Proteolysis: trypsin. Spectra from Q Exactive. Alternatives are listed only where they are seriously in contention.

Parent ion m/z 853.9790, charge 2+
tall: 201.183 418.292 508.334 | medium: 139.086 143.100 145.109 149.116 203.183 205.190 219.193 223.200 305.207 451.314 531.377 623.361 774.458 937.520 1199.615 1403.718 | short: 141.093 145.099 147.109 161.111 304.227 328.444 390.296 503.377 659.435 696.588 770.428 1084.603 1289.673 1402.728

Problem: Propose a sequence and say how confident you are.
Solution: (+304.21)-LLQDYFN(+0.98)GK(+304.21)
Match confidence: 99%

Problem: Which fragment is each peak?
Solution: 451.314 [y1]; 508.334 [y2]; 623.361 [y3]; 770.428 [y4]; 418.292 [b1]; 531.377 [b2]; 659.435 [b3]; 774.458 [b4]; 937.520 [b5]; 1199.615 [b7]; 390.296 [a1]; 503.377 [a2]